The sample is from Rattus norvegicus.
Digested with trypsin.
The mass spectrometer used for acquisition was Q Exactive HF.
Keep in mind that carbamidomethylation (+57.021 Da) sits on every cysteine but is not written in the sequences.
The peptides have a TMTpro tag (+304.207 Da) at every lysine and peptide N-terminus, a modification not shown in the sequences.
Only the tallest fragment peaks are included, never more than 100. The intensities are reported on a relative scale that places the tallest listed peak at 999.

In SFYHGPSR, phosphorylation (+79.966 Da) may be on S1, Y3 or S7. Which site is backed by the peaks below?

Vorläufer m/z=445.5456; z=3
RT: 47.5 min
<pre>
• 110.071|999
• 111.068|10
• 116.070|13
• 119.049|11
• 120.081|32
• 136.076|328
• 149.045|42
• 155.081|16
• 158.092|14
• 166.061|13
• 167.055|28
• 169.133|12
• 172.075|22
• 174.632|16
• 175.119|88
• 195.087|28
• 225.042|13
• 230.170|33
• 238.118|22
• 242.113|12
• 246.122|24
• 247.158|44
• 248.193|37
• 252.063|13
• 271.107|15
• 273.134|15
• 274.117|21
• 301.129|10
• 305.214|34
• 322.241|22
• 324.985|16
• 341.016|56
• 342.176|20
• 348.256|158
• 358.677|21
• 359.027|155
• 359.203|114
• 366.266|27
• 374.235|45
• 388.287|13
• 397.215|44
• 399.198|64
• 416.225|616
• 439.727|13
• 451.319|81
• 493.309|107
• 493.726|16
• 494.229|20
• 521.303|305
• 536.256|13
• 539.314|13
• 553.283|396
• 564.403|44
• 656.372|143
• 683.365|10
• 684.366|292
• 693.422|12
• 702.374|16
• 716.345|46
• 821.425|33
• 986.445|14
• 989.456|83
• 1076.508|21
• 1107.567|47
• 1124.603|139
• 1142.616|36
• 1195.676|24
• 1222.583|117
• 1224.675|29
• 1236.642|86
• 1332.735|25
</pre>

ion(s): y6²⁺ at 358.677 and y6 at 716.345 | fits: S1 | does not fit: Y3. What is seen for y3 at 359.203, y4 at 416.225 and y5 at 553.283 fits S1 and does not fit S7. S1 carries the modification: S[Phospho]FYHGPSR.

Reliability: high, 99%
Fragment matches: 110.071: immonium H, 416.225: y4, 553.283: y5, 136.076: immonium Y, 521.303: b2-H3PO4, 684.366: b3-H3PO4, 359.203: y3, 175.119: y1, 399.198: y4-NH3, 716.345: y6, 305.214: whole tag, 821.425: b4-H3PO4, 120.081: immonium F, 195.087: int. HG, 358.677: y6²⁺, 342.176: y3-NH3, 155.081: int. GP, 273.134: int. YH-CO, 158.092: y1-NH3, 536.256: y5-NH3, 439.727: b5-H3PO4²⁺, 242.113: int. GPS, 301.129: int. YH